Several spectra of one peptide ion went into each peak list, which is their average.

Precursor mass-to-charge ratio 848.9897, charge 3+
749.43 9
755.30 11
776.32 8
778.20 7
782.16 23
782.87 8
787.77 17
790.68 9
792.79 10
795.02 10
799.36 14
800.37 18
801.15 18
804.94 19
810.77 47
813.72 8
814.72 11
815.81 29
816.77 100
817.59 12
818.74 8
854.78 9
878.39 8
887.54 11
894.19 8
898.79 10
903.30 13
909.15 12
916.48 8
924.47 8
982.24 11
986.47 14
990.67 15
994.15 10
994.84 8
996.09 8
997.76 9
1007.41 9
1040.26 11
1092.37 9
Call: SPC(+57.02)NDS(+79.97)PNHSFNNMSDHVYDK
ID confidence: 0.65
Could also be: S(+79.97)PC(+57.02)NDSPNHSFNNMSDHVYDK (prob. 0.10); SPC(+57.02)NDSPNHS(+79.97)FNNMSDHVYDK (prob. 0.05); SPC(+57.02)NDSPNHSFNNMS(+79.97)DHVYDK (prob. 0.05)
The site of the modification is ambiguous.
Peak identities (best match):
| m/z | ion |
|---|---|
| 986.47 | y_16(2+) |
| 994.84 | y_17-98(2+) |
| 816.77 | precursor-98(3+) |

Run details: In terms of species, the sample is from Plasmodium falciparum. Fragmentation = CID. Fragment masses are of low resolution, good to about 0.5 m/z.